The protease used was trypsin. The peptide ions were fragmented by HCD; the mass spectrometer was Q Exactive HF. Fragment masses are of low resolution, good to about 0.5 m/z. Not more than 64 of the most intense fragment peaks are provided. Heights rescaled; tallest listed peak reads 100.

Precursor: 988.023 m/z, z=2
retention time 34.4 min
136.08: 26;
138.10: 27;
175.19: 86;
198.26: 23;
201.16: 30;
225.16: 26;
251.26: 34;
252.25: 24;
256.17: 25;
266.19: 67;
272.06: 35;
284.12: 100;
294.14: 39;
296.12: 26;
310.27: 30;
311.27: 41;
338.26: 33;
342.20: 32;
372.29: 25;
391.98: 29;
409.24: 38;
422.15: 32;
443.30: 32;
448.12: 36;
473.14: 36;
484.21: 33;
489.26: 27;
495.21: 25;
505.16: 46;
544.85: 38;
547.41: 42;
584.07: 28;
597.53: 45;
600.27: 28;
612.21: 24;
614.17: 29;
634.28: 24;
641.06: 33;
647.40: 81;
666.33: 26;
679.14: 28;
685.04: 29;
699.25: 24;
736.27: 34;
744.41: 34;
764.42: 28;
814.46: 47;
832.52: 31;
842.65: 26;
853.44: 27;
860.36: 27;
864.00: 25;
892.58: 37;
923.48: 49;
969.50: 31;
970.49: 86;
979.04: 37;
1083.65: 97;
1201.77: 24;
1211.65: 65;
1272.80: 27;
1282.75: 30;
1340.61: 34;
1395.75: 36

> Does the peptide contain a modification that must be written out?
No modifications to list.

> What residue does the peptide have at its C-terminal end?
R, arginine.

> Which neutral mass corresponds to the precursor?
Result 1974.031 Da; calc: (m/z − 1.00728) × 2.

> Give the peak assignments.
y(1) +R at 175.19, y(5) at 547.41, y(10) at 1083.65, y(11) +Q at 1211.65, y(12) +E at 1340.61, b(2) +HR at 294.14, b(3) +D at 409.24, b(6) +IIE at 764.42, b(7) +Q at 892.58, b(9)++ +PV at 544.85, b(10) +L at 1201.77, b(11)-H2O at 1282.75, a(2) at 266.19, a(11) at 1272.80, parent-H2O++ at 979.04

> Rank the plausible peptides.
HRDIIEQPVLVQGNSNR - very strong

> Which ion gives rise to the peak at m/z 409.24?
The peak at m/z 409.24 comes from b(3), that is, the first 3 residues (HRD), charge 1+.

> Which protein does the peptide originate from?
Protein MON2 homolog (MON2, Q7Z3U7), residues 187 to 203.